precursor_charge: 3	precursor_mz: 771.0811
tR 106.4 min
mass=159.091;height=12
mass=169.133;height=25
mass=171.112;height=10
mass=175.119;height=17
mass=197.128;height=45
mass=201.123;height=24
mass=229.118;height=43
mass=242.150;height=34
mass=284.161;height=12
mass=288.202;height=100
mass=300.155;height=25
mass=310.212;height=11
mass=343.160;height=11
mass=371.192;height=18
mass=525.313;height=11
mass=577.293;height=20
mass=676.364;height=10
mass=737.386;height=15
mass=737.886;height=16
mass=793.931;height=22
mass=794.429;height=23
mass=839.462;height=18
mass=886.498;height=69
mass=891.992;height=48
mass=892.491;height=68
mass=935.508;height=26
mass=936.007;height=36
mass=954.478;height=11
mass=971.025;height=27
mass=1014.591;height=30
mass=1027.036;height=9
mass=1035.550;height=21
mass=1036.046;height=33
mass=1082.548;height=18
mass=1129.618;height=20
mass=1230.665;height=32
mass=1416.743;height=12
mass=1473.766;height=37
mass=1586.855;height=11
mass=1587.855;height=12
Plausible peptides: {"AAVEASPVLGWTDKPLVSSDLR": "high"}
PTMs: none; Calculated mass: 2310.2220 Da; Error: -0.2 ppm; Intensity explained: 93%; Cleavages seen: 15 of 21; Protein: Glyceraldehyde-3-phosphate dehydrogenase, type I (gap-2, Q5LV27); Protein's organism: Ruegeria pomeroyi; Measured neutral mass: 2310.221 Da
Fragment annotation: y2 = 288.202; y8 = 886.498; y16^2 iso1 = 892.491; y16^2 = 891.992; internal PV = 197.128; internal VE = 229.118; y13 = 1473.766; y17^2 iso1 = 936.007; b3 = 242.150; y19^2 iso1 = 1036.046; y11 = 1230.665; y9 = 1014.591; y18^2 = 971.025; y17^2 = 935.508; internal AVE = 300.155; internal PV-CO = 169.133; internal VE-CO = 201.123; y14^2 iso1 = 794.429; y14^2 = 793.931; y19^2 = 1035.550; y5 = 577.293; y10 = 1129.618; b4 = 371.192; y1 = 175.119; y13^2 iso1 = 737.886; y13^2 = 737.386; y14 iso1 = 1587.855; immonium W = 159.091; internal SPV = 284.161; y12 = 1416.743; y14 = 1586.855; internal PVL = 310.212; y6 = 676.364; internal AV = 171.112; y19-NH3^2 = 1027.036

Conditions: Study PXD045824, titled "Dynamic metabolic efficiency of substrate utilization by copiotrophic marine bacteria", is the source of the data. The study covers Alteromonas macleodii and Ruegeria pomeroyi DSS-3. Sample conditions: strain: DSS-3; material: cells; medium: acetate. The digesting enzyme was trypsin. These spectra were measured on Orbitrap Fusion.